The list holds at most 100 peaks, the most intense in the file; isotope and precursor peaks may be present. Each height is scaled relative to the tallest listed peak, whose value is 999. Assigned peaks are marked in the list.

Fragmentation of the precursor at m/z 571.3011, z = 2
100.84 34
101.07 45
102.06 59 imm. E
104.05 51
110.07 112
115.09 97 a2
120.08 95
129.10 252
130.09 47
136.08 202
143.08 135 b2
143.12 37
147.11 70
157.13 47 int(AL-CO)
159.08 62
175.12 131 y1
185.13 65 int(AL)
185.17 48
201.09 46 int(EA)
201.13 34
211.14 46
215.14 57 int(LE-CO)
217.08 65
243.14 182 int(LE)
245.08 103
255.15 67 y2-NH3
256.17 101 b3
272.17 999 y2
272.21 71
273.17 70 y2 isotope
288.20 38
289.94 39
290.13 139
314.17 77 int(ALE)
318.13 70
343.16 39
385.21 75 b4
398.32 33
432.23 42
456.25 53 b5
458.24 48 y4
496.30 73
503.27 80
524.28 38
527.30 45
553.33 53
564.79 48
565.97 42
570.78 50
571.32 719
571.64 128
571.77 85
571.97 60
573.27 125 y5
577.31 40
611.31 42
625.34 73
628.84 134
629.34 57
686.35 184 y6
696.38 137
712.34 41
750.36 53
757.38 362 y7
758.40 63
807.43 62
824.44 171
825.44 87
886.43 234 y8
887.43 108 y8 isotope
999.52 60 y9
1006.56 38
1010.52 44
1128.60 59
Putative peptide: AALEALDADPR
Reliability: very strong
Runners-up: none close
Modifications: none
Calculated mass: 1140.5775 Da
Precursor mass error: +8.9 ppm
Explained intensity: 44%
Backbone bonds with an ion: 8 of 10
From protein: Haloacid dehalogenase superfamily, subfamily IA, variant 3 with third motif having DD or ED/haloacid dehalogenase superfamily, subfamily IA, variant 1 with third motif having Dx(3-4)D or Dx(3-4)E (SAMN02745219_02056, A0A1M6HN82)
Residues the ladder does not order: A8-D9

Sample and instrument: organism=Desulfofundulus sp. TPOSR. Sample details: strain: TPOSR (DSM 110707); genome: GCF_011393055.1; material: cells; treatment: lactate (20 mM) as electron donor; time: mid-exponential phase. The proteins were cleaved with trypsin. Instrument: Orbitrap Exploris 480, HCD.